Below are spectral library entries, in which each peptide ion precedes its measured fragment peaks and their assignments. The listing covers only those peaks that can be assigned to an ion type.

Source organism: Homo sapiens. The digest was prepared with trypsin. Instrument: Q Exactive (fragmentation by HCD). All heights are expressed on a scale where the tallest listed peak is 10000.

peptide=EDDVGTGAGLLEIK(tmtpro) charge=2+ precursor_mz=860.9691
102.055(677) a1
141.066(476) int(GT-18)
159.076(984) int(GT)
187.108(1242) int(DV-28)
198.087(751) int(GTG-18)
215.103(459) int(DV)
216.098(446) int(GTG)
227.066(1985) b2-18
231.061(410) int(DD)
243.134(699) int(LE)
245.077(562) b2
287.135(825) int(GTGA)
299.171(479) int(GAGL)
305.214(1178) cleaved tag
342.093(3936) b3-18
360.103(2786) b3
413.239(361) int(GLLE)
441.161(625) b4-18
451.320(10000) y1
498.182(576) b5-18
564.404(5830) y2
599.229(378) b6-18
656.251(424) b7-18
675.436(1101) y3-18
693.446(4536) y3
727.289(423) b8-18
784.311(412) b9-18
806.530(3850) y4
919.614(712) y5
976.636(1830) y6
1047.673(482) y7
1104.695(665) y8
Confidence: 99%